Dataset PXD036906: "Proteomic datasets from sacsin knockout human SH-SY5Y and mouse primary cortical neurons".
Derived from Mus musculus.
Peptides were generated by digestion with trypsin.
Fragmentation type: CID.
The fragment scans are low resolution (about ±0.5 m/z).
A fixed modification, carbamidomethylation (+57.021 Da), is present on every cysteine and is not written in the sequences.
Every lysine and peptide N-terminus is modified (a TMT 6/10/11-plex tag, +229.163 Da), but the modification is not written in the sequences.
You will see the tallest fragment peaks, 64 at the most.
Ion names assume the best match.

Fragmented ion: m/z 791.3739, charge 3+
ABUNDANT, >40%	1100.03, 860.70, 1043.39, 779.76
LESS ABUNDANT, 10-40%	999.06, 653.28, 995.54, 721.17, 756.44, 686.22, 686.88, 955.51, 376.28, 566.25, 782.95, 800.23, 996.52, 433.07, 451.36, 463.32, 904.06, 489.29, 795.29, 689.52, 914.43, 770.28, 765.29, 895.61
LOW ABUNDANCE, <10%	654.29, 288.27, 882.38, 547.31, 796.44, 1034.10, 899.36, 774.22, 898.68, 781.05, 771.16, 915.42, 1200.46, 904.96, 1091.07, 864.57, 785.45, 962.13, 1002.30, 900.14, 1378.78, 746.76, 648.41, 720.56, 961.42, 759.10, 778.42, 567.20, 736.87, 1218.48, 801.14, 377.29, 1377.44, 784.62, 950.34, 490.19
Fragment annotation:
y_2 +IR: 288.27
y_3 +Y: 451.36
y_4 +D: 566.25
y_5 +S: 653.28
y_6 +F: 800.23
y_7 +N: 914.43
y_11: 1377.44
y_11^2: 689.52
b_3 +GPY: 547.31
b_4 +T: 648.41
b_5 +F: 795.29
b_6 +S: 882.38
b_7 +I: 995.54
b_10^2 +CDT: 686.22
b_13^2 +SNF: 860.70
b_14^2 +S: 904.06
b_15^2 +D: 961.42
y_10-NH3: 1200.46
y_12-H2O^2: 736.87
b_16-H2O^2: 1034.10
y_17^2 or b_16^2: 1043.39
prec-H2O^3: 785.45
y_4 13C: 567.20
y_5 13C: 654.29
y_6 13C: 801.14
y_7 13C: 915.42
b_7 13C: 996.52
Peptide: GPYTFSICDTSNFSDYIR (confident, 99%)
Modified residues: only the fixed ones
Bonds covered: 12 of 17
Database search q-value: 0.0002
Source protein: Ubiquitin-like modifier-activating enzyme 1 (Uba1, Q02053)
Residues: 271-288
Species: Mus musculus